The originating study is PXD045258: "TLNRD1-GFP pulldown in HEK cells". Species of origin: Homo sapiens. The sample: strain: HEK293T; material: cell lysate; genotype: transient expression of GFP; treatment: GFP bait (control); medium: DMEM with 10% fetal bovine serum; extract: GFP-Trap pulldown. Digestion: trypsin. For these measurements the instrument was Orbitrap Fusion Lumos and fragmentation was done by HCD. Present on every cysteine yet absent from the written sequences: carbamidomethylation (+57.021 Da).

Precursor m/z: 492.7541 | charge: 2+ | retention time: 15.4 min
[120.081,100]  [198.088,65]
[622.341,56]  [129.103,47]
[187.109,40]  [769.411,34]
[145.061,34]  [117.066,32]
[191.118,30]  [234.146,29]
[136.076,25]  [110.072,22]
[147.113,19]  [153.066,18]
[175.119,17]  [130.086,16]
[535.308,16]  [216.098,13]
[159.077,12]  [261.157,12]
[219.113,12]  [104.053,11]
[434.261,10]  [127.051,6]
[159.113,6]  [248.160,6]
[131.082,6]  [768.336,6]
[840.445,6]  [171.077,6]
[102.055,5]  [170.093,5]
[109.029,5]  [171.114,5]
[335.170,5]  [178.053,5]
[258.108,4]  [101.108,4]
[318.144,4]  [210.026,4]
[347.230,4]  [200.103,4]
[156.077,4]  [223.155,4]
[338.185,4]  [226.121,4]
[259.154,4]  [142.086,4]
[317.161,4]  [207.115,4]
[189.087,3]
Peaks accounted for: y1 +K 147.113, y2 +S 234.146, y3 +I 347.230, y4 +S 434.261, y5 +T 535.308, y6 +S 622.341, y7 +F 769.411, y8 +A 840.445, b2 +GS 145.061, b3 +A 216.098, y1-H2O 129.103, y1-NH3 130.086, y5-H2O 2+ 259.154, b2-H2O 127.051, b3-H2O 198.088, a2 117.066, SA-CO internal 131.082, SA internal 159.077, ST-H2O internal 171.077, ST internal 189.087, AF-CO internal 191.118, AF internal 219.113, imm. K 101.108, imm. F 120.081
What it could be:
1. GSAFSTSISK [99%]
PTMs: none; Mass error: +1.3 ppm; Species: Homo sapiens; Order not fixed by the main ion series: G1-S2